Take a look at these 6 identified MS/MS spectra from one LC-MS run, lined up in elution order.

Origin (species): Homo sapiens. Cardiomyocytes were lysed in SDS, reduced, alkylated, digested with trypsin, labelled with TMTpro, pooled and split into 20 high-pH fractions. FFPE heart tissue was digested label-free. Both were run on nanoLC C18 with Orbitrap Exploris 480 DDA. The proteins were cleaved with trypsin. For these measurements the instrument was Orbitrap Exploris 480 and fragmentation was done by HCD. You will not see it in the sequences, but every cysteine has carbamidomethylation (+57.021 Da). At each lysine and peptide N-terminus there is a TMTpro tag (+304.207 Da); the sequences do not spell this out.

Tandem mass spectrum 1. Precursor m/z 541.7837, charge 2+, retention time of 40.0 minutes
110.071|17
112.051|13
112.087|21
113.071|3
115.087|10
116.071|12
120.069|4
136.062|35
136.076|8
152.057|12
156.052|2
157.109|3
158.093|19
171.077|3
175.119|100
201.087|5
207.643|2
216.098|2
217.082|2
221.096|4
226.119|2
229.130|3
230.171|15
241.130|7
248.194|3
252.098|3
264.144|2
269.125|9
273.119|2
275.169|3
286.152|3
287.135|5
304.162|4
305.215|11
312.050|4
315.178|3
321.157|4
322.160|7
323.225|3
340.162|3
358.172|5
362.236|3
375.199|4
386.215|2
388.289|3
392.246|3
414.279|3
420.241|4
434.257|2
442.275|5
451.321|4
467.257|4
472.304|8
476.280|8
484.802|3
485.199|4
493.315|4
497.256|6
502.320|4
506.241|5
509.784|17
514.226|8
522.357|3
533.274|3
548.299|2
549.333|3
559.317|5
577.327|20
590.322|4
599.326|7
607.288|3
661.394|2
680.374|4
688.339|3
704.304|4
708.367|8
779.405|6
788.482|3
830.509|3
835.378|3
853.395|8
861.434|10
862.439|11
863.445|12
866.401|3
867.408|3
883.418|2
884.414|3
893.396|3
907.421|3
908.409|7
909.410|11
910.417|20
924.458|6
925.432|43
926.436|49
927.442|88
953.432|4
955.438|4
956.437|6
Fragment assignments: 175.119 -> y1 +R | 304.162 -> y2 +E | 375.199 -> y3 +A | 506.241 -> y4 +M | 607.288 -> y5 +T | 362.236 -> b1 +G | 476.280 -> b2 +N | 577.327 -> b3 +T | 708.367 -> b4 +M | 779.405 -> b5 +A | 157.109 -> y1-H2O | 158.093 -> y1-NH3 | 286.152 -> y2-H2O | 287.135 -> y2-NH3 | 358.172 -> y3-NH3 | 704.304 -> y6-NH3 | 559.317 -> b3-H2O | 549.333 -> a3 | 680.374 -> a4 | 533.274 -> prec-NH3++ | 112.087 -> immonium R-NH3 | 305.215 -> cleaved tag
Best candidate: GNTMAER
Match confidence: very strong, 99%
Mass error: +1.6 ppm; Taxon: Homo sapiens; Precursor neutral mass: 1081.553 Da

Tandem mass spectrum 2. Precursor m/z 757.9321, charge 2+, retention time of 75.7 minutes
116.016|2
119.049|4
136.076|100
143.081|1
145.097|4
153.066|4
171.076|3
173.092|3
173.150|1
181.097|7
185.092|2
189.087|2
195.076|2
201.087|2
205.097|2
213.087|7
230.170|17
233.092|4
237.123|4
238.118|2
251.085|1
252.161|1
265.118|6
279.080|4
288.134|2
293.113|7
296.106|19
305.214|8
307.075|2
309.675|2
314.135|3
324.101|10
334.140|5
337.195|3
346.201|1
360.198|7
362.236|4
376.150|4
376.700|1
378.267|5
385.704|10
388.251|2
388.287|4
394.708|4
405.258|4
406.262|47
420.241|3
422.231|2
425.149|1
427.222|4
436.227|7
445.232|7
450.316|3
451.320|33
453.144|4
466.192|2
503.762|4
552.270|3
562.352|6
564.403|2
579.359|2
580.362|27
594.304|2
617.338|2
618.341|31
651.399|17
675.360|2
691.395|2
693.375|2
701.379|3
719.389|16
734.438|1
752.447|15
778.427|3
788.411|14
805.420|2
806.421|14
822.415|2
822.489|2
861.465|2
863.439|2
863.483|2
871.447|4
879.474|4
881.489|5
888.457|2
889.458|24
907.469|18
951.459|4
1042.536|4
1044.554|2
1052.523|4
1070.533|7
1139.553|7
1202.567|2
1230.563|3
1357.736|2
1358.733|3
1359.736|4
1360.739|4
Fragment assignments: 451.320 -> y1 +K | 564.403 -> y2 +L | 822.489 -> y4 +EE | 420.241 -> b1 +D | 594.304 -> b3 +SS | 693.375 -> b4 +V | 822.415 -> b5 +E | 951.459 -> b6 +E | 675.360 -> b4-H2O | 305.214 -> cleaved tag
Best candidate: DSSVEELK
Match confidence: strong, 90%
Mass error: +0.8 ppm; Taxon: Homo sapiens; Precursor neutral mass: 1513.850 Da
Further peaks fit a co-eluting peptide: TPDTSTYCYETAEK (3+), giving 580.362 -> y2 | 618.341 -> b3 | 651.399 -> y3 | 719.389 -> b4 | 752.447 -> y4 | 806.421 -> b5 | 881.489 -> y5 | 907.469 -> b6 | 1044.554 -> y6 | 1070.533 -> b7 | 1230.563 -> b8

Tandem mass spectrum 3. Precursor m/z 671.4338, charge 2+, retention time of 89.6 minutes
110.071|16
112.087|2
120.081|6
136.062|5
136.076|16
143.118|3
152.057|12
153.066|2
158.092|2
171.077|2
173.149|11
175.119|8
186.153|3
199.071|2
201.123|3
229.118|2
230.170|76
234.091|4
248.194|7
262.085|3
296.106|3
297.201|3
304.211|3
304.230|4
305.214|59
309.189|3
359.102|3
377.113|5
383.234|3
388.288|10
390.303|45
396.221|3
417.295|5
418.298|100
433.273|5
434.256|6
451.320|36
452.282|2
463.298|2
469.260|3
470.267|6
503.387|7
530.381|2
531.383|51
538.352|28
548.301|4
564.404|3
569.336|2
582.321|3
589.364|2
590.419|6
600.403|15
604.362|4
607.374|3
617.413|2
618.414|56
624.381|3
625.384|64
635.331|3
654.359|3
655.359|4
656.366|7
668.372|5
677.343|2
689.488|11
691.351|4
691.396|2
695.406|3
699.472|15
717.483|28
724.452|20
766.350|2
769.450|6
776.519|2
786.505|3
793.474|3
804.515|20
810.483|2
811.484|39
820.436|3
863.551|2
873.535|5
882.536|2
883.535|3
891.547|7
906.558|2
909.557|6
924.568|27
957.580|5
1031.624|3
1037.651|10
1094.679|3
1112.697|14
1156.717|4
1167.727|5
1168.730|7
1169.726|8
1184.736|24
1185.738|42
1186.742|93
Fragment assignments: 451.320 -> y1 +K | 538.352 -> y2 +S | 625.384 -> y3 +S | 724.452 -> y4 +V | 811.484 -> y5 +S | 924.568 -> y6 +L | 418.298 -> b1 +L | 531.383 -> b2 +L | 618.414 -> b3 +S | 717.483 -> b4 +V | 804.515 -> b5 +S | 891.547 -> b6 +S | 607.374 -> y3-H2O | 793.474 -> y5-H2O | 906.558 -> y6-H2O | 600.403 -> b3-H2O | 699.472 -> b4-H2O | 786.505 -> b5-H2O | 873.535 -> b6-H2O | 390.303 -> a1 | 503.387 -> a2 | 590.419 -> a3 | 689.488 -> a4 | 776.519 -> a5 | 863.551 -> a6 | 201.123 -> internal LS | 305.214 -> cleaved tag
Best candidate: LLSVSSK
Match confidence: very strong, 99%
Mass error: +0.4 ppm; Taxon: Homo sapiens; Precursor neutral mass: 1340.853 Da

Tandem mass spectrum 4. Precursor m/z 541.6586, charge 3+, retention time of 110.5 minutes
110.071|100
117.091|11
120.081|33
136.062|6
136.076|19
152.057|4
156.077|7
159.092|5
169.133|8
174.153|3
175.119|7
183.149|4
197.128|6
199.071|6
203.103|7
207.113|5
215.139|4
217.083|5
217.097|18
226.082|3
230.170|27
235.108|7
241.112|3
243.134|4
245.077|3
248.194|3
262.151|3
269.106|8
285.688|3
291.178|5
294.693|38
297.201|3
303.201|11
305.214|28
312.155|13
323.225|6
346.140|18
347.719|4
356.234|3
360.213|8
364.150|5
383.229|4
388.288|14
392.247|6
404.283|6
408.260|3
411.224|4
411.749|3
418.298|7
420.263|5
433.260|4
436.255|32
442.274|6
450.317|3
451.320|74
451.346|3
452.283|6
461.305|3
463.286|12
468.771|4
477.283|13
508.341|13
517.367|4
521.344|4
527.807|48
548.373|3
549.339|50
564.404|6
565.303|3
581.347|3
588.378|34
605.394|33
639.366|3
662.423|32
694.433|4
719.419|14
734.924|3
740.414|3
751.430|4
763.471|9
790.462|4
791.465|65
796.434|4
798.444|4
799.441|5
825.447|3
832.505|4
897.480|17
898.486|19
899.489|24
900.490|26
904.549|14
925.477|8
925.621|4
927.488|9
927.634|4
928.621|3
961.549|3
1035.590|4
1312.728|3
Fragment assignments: 451.320 -> y1 +K | 588.378 -> y2 +H | 294.693 -> y2++ | 719.419 -> y3 +M | 360.213 -> y3++ | 832.505 -> y4 +I | 961.549 -> y5 +E | 436.255 -> b1 +M | 549.339 -> b2 +I | 662.423 -> b3 +L | 791.465 -> b4 +E | 904.549 -> b5 +I | 1035.590 -> b6 +M | 408.260 -> a1 | 521.344 -> a2 | 763.471 -> a4 | 215.139 -> internal LE-CO | 241.112 -> internal MH-CO | 243.134 -> internal LE | 269.106 -> internal MH | 110.071 -> immonium H | 305.214 -> cleaved tag
Best candidate: MILEIMHK
Match confidence: very strong, 99%
Mass error: -0.3 ppm; Taxon: Homo sapiens; Precursor neutral mass: 1621.954 Da

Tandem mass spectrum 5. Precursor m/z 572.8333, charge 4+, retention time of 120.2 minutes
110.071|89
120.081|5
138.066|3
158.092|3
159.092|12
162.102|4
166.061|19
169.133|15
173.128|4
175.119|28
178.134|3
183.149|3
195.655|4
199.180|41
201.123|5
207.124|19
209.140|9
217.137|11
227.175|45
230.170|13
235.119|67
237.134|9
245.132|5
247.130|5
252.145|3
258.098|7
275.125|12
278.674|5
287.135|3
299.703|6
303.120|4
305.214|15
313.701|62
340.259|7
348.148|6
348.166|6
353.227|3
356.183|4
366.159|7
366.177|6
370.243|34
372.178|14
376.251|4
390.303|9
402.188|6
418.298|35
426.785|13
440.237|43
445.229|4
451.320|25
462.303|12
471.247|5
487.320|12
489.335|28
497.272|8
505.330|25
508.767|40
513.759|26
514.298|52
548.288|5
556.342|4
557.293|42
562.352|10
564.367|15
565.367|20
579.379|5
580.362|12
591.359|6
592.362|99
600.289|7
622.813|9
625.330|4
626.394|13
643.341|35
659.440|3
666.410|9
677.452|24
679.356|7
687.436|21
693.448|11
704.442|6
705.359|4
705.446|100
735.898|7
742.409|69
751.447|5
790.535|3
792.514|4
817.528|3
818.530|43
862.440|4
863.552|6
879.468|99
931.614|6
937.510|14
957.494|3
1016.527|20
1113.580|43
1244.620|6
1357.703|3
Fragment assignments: 175.119 -> y1 +R | 514.298 -> y4 +PLE | 643.341 -> y5 +E | 742.409 -> y6 +V | 879.468 -> y7 +H | 440.237 -> y7++ | 1016.527 -> y8 +H | 508.767 -> y8++ | 1113.580 -> y9 +P | 557.293 -> y9++ | 1244.620 -> y10 +M | 622.813 -> y10++ | 1357.703 -> y11 +L | 679.356 -> y11++ | 735.898 -> y12++ +I | 418.298 -> b1 +L | 505.330 -> b2 +S | 592.362 -> b3 +S | 705.446 -> b4 +L | 818.530 -> b5 +I | 931.614 -> b6 +I | 158.092 -> y1-NH3 | 287.135 -> y2-NH3 | 497.272 -> y4-NH3 | 625.330 -> y5-H2O | 862.440 -> y7-NH3 | 548.288 -> y9-H2O++ | 487.320 -> b2-H2O | 687.436 -> b4-H2O | 390.303 -> a1 | 564.367 -> a3 | 677.452 -> a4 | 790.535 -> a5 | 173.128 -> internal SL-CO | 199.180 -> internal LI-CO | 201.123 -> internal SL | 207.124 -> internal PH-CO | 209.140 -> internal HV-CO | 217.137 -> internal LM-CO | 227.175 -> internal LI | 235.119 -> internal PH | 237.134 -> internal HV | 245.132 -> internal LM | 247.130 -> internal HH-CO | 275.125 -> internal HH | 340.259 -> internal LII | 348.166 -> internal HVE-H2O | 366.159 -> internal MPH | 366.177 -> internal HVE | 372.178 -> internal PHH | 471.247 -> internal PHHV | 600.289 -> internal PHHVE | 110.071 -> immonium H | 305.214 -> cleaved tag
Best candidate: LSSLIILMPHHVEPLER
Match confidence: very strong, 99%
Mass error: -0.3 ppm; Taxon: Homo sapiens; Precursor neutral mass: 2287.304 Da
Further peaks fit a co-eluting peptide: ALHLLAVLEK (3+), giving 451.320 -> y1 | 489.335 -> b2 | 580.362 -> y2 | 626.394 -> b3 | 693.448 -> y3 | 792.514 -> y4 | 863.552 -> y5

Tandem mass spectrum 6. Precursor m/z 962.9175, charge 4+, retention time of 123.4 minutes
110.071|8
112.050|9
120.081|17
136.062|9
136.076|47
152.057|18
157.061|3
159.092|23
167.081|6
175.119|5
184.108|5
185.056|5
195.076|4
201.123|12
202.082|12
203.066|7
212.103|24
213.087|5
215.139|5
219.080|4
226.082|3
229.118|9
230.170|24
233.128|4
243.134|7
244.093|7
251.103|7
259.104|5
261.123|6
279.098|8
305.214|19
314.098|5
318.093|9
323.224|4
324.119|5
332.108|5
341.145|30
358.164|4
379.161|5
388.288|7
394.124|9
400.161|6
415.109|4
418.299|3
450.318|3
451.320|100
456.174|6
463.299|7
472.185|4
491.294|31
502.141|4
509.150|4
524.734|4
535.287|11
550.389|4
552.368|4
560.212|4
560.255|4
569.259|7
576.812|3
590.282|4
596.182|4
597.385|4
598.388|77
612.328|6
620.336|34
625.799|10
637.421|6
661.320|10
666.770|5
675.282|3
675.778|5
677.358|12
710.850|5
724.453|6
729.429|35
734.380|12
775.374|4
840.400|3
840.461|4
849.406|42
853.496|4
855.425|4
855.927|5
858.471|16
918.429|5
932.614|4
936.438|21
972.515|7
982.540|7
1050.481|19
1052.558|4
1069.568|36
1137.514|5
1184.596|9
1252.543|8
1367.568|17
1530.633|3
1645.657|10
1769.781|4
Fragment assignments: 451.320 -> y1 +K | 598.388 -> y2 +F | 729.429 -> y3 +M | 858.471 -> y4 +E | 972.515 -> y5 +N | 1069.568 -> y6 +P | 535.287 -> y6++ | 1184.596 -> y7 +D | 491.294 -> b1 +W | 620.336 -> b2 +E | 677.358 -> b3 +G | 734.380 -> b4 +G | 849.406 -> b5 +D | 936.438 -> b6 +S | 1050.481 -> b7 +N | 1137.514 -> b8 +S | 1252.543 -> b9 +D | 1367.568 -> b10 +D | 1530.633 -> b11 +Y | 1645.657 -> b12 +D | 840.461 -> y4-H2O | 918.429 -> b6-H2O | 463.299 -> a1 | 184.108 -> internal PN-CO | 185.056 -> internal DS-H2O | 201.123 -> internal DL-CO | 202.082 -> internal SN | 203.066 -> internal DS | 212.103 -> internal PN | 213.087 -> internal DP | 215.139 -> internal LE-CO | 219.080 -> internal MS | 226.082 -> internal NE-H2O | 229.118 -> internal DL | 243.134 -> internal LE | 244.093 -> internal NE | 251.103 -> internal DY-CO | 259.104 -> internal SNG | 279.098 -> internal DY | 314.098 -> internal ESD-H2O | 318.093 -> internal SDD | 332.108 -> internal ESD | 341.145 -> internal PNE | 358.164 -> internal DLE | 394.124 -> internal DDY | 456.174 -> internal DPNE | 472.185 -> internal PNEM | 509.150 -> internal DDYD | 120.081 -> immonium F | 136.076 -> immonium Y | 159.092 -> immonium W | 305.214 -> cleaved tag
Best candidate: WEGGDSNSDDYDLESDMSNGWDPNEMFK
Match confidence: very strong, 99%
Mass error: +0.6 ppm; Taxon: Homo sapiens; Precursor neutral mass: 3847.641 Da